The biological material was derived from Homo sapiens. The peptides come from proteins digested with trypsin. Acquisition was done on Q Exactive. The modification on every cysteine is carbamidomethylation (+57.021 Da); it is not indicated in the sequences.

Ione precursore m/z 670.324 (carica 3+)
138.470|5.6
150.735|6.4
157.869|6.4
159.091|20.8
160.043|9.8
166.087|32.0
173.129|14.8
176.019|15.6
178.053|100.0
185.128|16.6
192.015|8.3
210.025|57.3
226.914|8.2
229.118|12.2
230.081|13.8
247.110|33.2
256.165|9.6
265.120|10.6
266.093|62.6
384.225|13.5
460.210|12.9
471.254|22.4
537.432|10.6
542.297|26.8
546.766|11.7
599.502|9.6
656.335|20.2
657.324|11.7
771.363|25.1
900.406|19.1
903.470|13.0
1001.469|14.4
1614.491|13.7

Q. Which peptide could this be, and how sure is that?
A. VM(+15.99)VELLGSYTEDNASQAR(+10.01) - very strong

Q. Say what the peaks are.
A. 185.128 (y1), 247.110 (b2), 256.165 (y2), 384.225 (y3), 471.254 (y4), 542.297 (y5), 656.335 (y6), 771.363 (y7), 900.406 (y8)

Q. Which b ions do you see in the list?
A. b2.

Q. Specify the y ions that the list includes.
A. y1, y2, y3, y4, y5, y6, y7 and y8.